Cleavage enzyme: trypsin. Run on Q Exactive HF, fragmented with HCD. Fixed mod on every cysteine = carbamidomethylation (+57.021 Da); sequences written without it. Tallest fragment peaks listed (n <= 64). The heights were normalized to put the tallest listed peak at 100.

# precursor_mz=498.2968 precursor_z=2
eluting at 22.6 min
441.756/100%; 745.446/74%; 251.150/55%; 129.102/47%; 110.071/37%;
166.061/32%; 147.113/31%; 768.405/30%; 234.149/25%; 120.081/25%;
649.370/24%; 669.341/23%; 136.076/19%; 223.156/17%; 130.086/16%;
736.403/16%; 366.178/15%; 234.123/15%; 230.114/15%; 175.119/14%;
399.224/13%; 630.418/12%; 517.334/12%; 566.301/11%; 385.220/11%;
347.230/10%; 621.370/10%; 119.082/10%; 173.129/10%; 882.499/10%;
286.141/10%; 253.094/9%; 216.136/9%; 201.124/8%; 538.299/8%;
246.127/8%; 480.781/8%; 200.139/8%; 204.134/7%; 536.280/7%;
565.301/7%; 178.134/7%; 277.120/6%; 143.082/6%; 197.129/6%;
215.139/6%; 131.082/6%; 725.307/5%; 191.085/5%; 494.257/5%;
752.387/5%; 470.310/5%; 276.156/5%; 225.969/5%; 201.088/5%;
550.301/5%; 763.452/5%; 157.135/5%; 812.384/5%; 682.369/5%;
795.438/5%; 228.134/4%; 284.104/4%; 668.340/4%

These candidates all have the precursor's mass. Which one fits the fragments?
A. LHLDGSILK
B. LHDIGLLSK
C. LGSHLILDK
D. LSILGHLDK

LHDIGLLSK (B). How many b and y ions does each candidate match? 8 for A, 11 for B, 4 for C and 5 for D.

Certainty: 99%
Identified fragments: 441.756 y8(2+), 745.446 y7, 251.150 b2, 129.102 y1-H2O, 110.071 Imm-H, 147.113 y1, 649.370 b6, 223.156 a2, 130.086 y1-NH3, 366.178 b3, 399.224 internal DIGL, 630.418 y6, 517.334 y5, 347.230 y3, 621.370 a6, 173.129 internal LS-CO, 882.499 y8, 286.141 internal DIG, 253.094 internal HD, 216.136 y2-H2O, 201.124 internal LS, 536.280 b5